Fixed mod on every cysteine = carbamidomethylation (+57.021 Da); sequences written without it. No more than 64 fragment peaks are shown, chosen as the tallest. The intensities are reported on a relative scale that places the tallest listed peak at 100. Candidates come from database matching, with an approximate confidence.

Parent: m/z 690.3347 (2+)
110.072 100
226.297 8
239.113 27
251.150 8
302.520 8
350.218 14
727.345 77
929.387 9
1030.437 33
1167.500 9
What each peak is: [(727.345, "y5"), (929.387, "y7"), (1030.437, "y8"), (1167.500, "y9"), (350.218, "b3"), (239.113, "internal HT"), (251.150, "internal LH"), (110.072, "H immonium")]
Match: VLHTSDPEYYR - strong, 90%
PTMs: none
Monoisotopic mass: 1378.6517 Da
Intensity explained: 95%
Backbone bonds with an ion: 4 of 10
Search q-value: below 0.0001

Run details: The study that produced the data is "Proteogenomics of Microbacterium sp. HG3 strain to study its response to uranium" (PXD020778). Material from Microbacterium sp. was analysed. Recorded for this sample: strain: HG3. The protease used was trypsin. Recorded on Q Exactive HF.